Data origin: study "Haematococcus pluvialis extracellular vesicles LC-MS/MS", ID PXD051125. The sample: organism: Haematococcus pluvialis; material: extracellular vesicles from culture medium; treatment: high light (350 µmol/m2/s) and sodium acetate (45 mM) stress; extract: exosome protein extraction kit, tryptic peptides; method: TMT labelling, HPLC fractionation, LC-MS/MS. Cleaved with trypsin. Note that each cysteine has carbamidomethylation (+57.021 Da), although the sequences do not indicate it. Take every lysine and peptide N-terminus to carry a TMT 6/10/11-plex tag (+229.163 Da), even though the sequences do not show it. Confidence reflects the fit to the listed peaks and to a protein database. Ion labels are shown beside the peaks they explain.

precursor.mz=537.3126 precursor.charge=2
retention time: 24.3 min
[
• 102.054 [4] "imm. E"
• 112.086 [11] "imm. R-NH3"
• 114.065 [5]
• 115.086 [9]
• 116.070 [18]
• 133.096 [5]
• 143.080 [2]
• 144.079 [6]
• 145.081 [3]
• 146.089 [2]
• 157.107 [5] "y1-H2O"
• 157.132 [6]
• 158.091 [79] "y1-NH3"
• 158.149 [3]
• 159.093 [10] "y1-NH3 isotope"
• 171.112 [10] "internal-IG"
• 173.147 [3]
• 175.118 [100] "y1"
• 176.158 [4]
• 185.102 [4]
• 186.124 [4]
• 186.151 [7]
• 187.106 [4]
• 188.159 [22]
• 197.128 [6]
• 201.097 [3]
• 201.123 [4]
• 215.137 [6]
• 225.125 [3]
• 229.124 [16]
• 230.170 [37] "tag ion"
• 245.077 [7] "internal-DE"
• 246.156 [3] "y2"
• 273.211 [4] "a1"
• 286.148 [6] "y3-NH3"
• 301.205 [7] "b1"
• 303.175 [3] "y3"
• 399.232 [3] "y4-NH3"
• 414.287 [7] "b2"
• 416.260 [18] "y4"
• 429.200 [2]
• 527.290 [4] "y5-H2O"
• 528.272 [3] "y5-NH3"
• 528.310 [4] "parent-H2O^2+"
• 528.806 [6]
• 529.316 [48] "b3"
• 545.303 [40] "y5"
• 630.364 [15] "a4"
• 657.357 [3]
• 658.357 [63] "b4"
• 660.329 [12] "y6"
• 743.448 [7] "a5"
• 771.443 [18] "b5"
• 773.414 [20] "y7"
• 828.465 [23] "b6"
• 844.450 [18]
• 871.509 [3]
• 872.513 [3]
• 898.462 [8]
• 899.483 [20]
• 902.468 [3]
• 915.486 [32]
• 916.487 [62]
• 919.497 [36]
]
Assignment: ALDEIGAR
Confidence: 99%
Mods: only the fixed ones
Formula: C43[13C]4H81N12[15N]O15
Monoisotopic mass: 1072.6080 Da
Share of listed intensity explained: 63%
Cleavages seen: 7 of 7
Source protein: Syntaxin 6 (HaLaN_29681, A0A6A0AEM2)
Position in protein: 236-243
Neutral mass: 1072.611 Da